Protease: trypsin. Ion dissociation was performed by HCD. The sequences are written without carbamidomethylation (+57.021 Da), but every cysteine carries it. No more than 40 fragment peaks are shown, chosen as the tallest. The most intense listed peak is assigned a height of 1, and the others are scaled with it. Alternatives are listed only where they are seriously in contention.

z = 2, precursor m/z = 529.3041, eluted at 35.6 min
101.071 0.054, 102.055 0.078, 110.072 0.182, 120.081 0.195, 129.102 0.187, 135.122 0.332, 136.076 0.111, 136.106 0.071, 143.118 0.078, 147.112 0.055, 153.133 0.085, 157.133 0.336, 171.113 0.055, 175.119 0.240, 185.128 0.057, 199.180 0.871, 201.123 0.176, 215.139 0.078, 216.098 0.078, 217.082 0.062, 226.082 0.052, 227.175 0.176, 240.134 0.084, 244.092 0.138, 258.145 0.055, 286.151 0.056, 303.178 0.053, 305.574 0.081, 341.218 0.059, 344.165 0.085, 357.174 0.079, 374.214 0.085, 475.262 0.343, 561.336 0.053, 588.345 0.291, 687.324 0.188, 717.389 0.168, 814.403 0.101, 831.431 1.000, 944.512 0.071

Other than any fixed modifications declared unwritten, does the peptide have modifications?
No modifications to list.

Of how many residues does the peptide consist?
It has 9 residues.

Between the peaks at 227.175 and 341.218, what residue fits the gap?
Gap of 114.043 observed, consistent with residue mass 114.043 for asparagine (N).

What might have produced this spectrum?
LINELTAQR 0.99

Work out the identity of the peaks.
- 101.071: imm(Q)
- 102.055: imm(E)
- 175.119: y1
- 199.180: a2
- 215.139: internal LT
- 216.098: internal NE-CO
- 226.082: internal NE-H2O
- 227.175: b2
- 244.092: internal NE
- 286.151: y2-NH3
- 303.178: y2
- 341.218: b3
- 357.174: internal INE
- 374.214: y3
- 475.262: y4
- 588.345: y5
- 717.389: y6
- 814.403: y7-NH3
- 831.431: y7
- 944.512: y8

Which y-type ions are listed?
y1, y2, y3, y4, y5, y6, y7 and y8.

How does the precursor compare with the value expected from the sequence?
We calculate m/z 529.3037, so the error is +0.8 ppm.